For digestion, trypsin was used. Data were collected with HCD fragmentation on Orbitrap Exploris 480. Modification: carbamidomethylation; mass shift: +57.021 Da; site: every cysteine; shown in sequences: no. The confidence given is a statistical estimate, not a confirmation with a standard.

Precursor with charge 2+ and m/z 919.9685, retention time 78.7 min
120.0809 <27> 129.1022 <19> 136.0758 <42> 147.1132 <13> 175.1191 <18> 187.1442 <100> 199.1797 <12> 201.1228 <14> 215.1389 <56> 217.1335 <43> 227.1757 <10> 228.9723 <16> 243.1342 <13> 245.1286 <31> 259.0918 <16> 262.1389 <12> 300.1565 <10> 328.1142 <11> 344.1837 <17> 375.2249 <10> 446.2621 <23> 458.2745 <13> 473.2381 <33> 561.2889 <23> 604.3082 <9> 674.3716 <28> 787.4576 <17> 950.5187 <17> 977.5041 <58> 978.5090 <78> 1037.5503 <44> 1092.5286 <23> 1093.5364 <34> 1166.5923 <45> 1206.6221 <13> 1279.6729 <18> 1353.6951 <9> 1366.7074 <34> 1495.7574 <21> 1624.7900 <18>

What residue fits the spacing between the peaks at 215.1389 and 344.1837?
It works out to 129.0448, which fits glutamate (E) (residue mass 129.0426).

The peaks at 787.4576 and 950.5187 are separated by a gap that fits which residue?
Gap of 163.0611 observed, consistent with residue mass 163.0633 for tyrosine (Y).

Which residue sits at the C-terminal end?
Lysine, K.

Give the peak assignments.
y1 (147.11), y2 (262.14), y3 (375.22), y4 (446.26), y5 (561.29), y6 (674.37), y7 (787.46), y8 (950.52), y9 (1037.55), y10 (1166.59), y11 (1279.67), y12 (1366.71), y13 (1495.76), y14 (1624.79), b2 (215.14), b3 (344.18), y1-H2O (129.10), a2 (187.14), internal IL-CO (199.18), internal SL (201.12), internal IL (227.18), internal LE (243.13), internal EE (259.09), internal LDA (300.16), imm. Y (136.08)

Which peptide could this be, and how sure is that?
TLEESLESYILDALDK (prob. 99%)